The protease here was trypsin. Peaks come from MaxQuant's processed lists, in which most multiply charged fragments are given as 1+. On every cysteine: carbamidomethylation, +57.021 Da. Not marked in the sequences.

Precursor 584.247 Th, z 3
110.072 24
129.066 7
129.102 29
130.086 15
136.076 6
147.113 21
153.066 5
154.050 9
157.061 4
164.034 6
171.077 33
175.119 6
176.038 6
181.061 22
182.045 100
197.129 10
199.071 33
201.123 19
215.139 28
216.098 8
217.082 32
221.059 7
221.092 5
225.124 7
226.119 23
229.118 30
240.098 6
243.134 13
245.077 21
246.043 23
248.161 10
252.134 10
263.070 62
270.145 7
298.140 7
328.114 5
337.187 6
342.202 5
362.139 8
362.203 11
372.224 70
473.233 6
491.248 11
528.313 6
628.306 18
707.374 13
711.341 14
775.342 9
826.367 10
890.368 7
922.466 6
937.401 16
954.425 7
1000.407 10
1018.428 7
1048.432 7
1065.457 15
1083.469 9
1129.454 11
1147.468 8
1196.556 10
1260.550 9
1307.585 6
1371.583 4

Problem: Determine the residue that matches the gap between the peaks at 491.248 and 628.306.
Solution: The separation is 137.058, consistent with histidine (H) at residue mass 137.059.

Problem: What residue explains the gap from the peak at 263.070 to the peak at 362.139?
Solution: The residue matching the gap of 99.069 is valine (V), residue mass 99.068.

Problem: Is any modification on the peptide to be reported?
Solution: Reportable modification: yes; oxidation on M2 and oxidation on M9.

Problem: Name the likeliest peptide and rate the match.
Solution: DM(+15.99)VELEQDM(+15.99)HENTK - 99%

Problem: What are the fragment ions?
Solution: 110.072 (immonium H), 129.102 (y1-H2O), 130.086 (y1-NH3), 147.113 (y1), 199.071 (b2-CH4SO), 248.161 (y2), 263.070 (b2), 298.140 (b3-CH4SO), 342.202 (int(VEL)), 362.139 (b3), 362.203 (y3), 473.233 (y4-H2O), 491.248 (y4), 628.306 (y5), 711.341 (y6-CH4SO), 775.342 (y6), 826.367 (y7-CH4SO), 890.368 (y7), 954.425 (y8-CH4SO), 1000.407 (y8-H2O), 1018.428 (y8), 1083.469 (y9-CH4SO), 1129.454 (y9-H2O), 1147.468 (y9), 1196.556 (y10-CH4SO), 1260.550 (y10), 1371.583 (y11-H2O)

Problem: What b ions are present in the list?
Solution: b2 and b3.